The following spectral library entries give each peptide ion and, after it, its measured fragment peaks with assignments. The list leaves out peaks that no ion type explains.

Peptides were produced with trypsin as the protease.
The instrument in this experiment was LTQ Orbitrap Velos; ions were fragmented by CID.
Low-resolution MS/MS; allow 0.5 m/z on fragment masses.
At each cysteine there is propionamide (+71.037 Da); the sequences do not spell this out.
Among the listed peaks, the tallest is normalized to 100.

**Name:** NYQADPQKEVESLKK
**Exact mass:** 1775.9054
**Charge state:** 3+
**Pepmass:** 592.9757
mass/charge | Relative | label
960.8 | 2 | y8
832.4 | 9 | y7 or y14^2
750.7 | 100 | y13^2
741.9 | 29 | y13-H2O^2 or y13-NH3^2
703.5 | 3 | y6
686.6 | 52 | y12^2
651.2 | 10 | y11^2
604.4 | 5 | y5
584.5 | 9 | y10-H2O^2
555.2 | 22 | y14^3
538.0 | 4 | b9^2
475.4 | 3 | y4
409.2 | 3 | b7^2
406.2 | 7 | b3
389.2 | 2 | b3-NH3
278.1 | 5 | b2
250.1 | 10 | a2
$$$$
Confidence: 0.99

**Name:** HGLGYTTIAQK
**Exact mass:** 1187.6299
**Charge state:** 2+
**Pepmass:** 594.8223
mass/charge | Relative | label
1052.7 | 24 | y10 isotope
1051.6 | 44 | y10
1043.6 | 11 | b10 isotope
1042.6 | 18 | b10
995.6 | 18 | y9 isotope
994.6 | 36 | y9
977.6 | 8 | y9-NH3
915.5 | 8 | b9 isotope
914.5 | 24 | b9
896.5 | 4 | b9-H2O
882.5 | 25 | y8 isotope
881.5 | 50 | y8
844.5 | 9 | b8 isotope
843.5 | 17 | b8
826.6 | 4 | b8-H2O isotope
825.5 | 11 | b8-H2O
824.6 | 9 | y7
807.5 | 3 | y7-NH3
731.5 | 4 | b7 isotope
730.4 | 9 | b7
712.4 | 7 | b7-H2O
662.5 | 4 | y6 isotope
661.4 | 16 | y6
629.4 | 4 | b6
586.1 | 100 | prec-H2O^2
560.4 | 6 | y5
529.3 | 3 | b5 isotope
528.3 | 12 | b5
459.4 | 5 | y4
365.2 | 5 | b4
346.2 | 11 | y3
308.1 | 10 | b3
290.1 | 20 | b3-H2O
258.1 | 5 | y2-NH3
195.0 | 12 | b2
$$$$
Confidence: 0.99

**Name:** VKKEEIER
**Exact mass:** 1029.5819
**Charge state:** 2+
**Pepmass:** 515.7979
mass/charge | Relative | label
857.6 | 2 | b7 isotope
856.7 | 4 | b7
804.5 | 37 | y6 isotope
803.5 | 100 | y6
727.5 | 3 | b6
676.4 | 13 | y5 isotope
675.4 | 45 | y5
614.5 | 4 | b5
547.5 | 3 | y4 isotope
546.4 | 15 | y4
506.6 | 25 | prec-H2O^2
466.4 | 46 | y7^2
417.3 | 8 | y3
402.4 | 33 | y6^2
356.4 | 3 | b3
304.2 | 2 | y2
228.2 | 11 | b2
175.2 | 3 | y1
$$$$
Confidence: 0.99

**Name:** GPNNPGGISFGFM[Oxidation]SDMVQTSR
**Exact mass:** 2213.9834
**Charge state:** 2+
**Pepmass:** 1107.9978
mass/charge | Relative | label
1833.9 | 26 | y17 isotope
1832.9 | 31 | y17
1735.8 | 5 | y16
1678.8 | 9 | y15
1622.7 | 7 | y14 isotope
1621.8 | 11 | y14
1509.7 | 61 | y13 isotope
1508.6 | 100 | y13
1495.7 | 6 | b15 isotope
1494.7 | 19 | b15
1422.7 | 21 | y12 isotope
1421.6 | 28 | y12
1292.6 | 5 | b13
1275.6 | 27 | y11 isotope
1274.6 | 46 | y11
1217.6 | 17 | y10
1145.5 | 5 | b12
1070.5 | 12 | y9
974.1 | 12 | y18^2
942.5 | 7 | b10 isotope
941.5 | 13 | b10
916.9 | 61 | y17^2
906.5 | 5 | y8-NH3
836.3 | 8 | y7
794.4 | 7 | b9
777.4 | 6 | b9-NH3
721.4 | 36 | y6
707.3 | 16 | b8
690.3 | 30 | b8-NH3
689.3 | 5 | b8-H2O
594.3 | 6 | b7
590.4 | 8 | y5
577.3 | 10 | b7-NH3
520.4 | 6 | b6-NH3
491.1 | 12 | y4
$$$$
Confidence: 0.99

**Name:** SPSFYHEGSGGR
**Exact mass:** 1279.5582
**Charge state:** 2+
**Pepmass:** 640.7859
mass/charge | Relative | label
1097.6 | 8 | y10 isotope
1096.6 | 17 | y10
1010.5 | 16 | y9 isotope
1009.5 | 28 | y9
905.5 | 3 | b8
863.5 | 21 | y8 isotope
862.4 | 63 | y8
849.5 | 7 | b7 isotope
848.4 | 17 | b7
845.5 | 3 | y8-NH3
830.4 | 5 | b7-H2O
820.4 | 3 | a7
720.3 | 5 | b6 isotope
719.3 | 11 | b6
700.4 | 18 | y7 isotope
699.4 | 82 | y7
631.9 | 100 | prec-H2O^2
597.4 | 38 | y11^2
588.4 | 9 | y11-H2O^2
583.2 | 4 | b5 isotope
582.2 | 11 | b5
565.3 | 3 | b5-H2O isotope
564.3 | 10 | b5-H2O
563.3 | 7 | y6 isotope
562.3 | 42 | y6
554.2 | 12 | a5
548.9 | 100 | y10^2
544.3 | 4 | y6-H2O
539.9 | 39 | y10-H2O^2
505.4 | 39 | y9^2
434.3 | 6 | y5 isotope
433.2 | 33 | y5
431.9 | 12 | y8^2
419.3 | 4 | b4
401.2 | 8 | b4-H2O
391.2 | 6 | a4
376.2 | 4 | y4
350.3 | 13 | y7^2
289.2 | 3 | y3
254.1 | 16 | b3-H2O
$$$$
Confidence: 0.99